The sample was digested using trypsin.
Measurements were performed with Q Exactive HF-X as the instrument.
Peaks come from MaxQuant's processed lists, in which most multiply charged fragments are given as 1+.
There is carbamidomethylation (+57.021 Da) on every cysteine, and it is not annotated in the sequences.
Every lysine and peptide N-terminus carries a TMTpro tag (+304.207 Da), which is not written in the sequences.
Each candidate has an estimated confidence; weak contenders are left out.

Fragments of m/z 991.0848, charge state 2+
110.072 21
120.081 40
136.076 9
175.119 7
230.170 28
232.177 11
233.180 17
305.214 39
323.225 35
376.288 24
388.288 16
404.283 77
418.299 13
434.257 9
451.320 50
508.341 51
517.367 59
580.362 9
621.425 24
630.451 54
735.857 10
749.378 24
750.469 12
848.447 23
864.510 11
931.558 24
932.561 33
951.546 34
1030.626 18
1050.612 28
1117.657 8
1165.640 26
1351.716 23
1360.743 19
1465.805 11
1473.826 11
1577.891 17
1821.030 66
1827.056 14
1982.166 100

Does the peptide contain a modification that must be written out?
Nope.

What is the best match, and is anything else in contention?
1. VLLWDVSNEIGK (99%)

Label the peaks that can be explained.
305.214 whole tag, 376.288 a_1, 404.283 b_1, 451.320 y_1, 508.341 y_2, 517.367 b_2, 621.425 y_3, 630.451 b_3, 750.469 y_4, 864.510 y_5, 931.558 b_5, 951.546 y_6, 1030.626 b_6, 1050.612 y_7, 1117.657 b_7, 1165.640 y_8, 1351.716 y_9, 1360.743 b_9, 1473.826 b_10, 1577.891 y_11

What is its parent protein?
WD repeat-containing protein 53 (WDR53, A0A9F5MU88), residues 262 to 273.

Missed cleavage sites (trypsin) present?
None present.